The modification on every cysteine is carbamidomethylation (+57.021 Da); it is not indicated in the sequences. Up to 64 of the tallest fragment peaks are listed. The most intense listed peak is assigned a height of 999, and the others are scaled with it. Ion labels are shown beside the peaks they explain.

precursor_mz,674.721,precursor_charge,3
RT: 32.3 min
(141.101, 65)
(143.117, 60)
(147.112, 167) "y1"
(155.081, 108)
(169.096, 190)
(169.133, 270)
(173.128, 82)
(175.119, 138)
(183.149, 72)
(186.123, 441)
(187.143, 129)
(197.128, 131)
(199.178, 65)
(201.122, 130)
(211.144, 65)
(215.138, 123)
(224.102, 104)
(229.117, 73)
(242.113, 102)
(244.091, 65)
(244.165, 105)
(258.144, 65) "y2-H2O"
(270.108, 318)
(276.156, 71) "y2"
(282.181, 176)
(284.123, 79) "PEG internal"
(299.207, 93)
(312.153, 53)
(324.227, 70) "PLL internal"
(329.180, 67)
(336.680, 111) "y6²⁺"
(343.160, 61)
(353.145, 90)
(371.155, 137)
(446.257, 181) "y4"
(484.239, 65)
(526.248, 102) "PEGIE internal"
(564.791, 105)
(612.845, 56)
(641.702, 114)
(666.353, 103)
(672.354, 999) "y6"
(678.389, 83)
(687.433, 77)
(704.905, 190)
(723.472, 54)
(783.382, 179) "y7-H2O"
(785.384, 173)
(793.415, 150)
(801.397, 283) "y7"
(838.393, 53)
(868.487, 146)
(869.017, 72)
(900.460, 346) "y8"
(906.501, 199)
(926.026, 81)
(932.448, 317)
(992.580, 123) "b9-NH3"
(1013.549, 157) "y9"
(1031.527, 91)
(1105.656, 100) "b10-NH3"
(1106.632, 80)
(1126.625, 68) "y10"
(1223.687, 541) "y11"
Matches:
- QKDTVVKPLLVEPEGIEK: 99%
Formula: C91H156N22O29
Calculated mass: 2021.1409 Da
Matched intensity: 39%
Backbone bonds with an ion: 9 of 17
Protein match: Pregnancy zone protein-like (LOC611458, A0A8P0NTM6)
Neutral mass: 2021.141 Da
Cleavage: one end was not made by the enzyme
Order not fixed by the main ion series: Q1-K7, P13-E14, G15-I16

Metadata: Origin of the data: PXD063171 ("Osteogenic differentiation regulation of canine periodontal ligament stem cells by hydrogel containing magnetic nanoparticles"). Sample from Canis lupus lupus. Sample details: material: periodontal ligament stem cells. The digestion used trypsin. Mass spectrometer used: Q Exactive.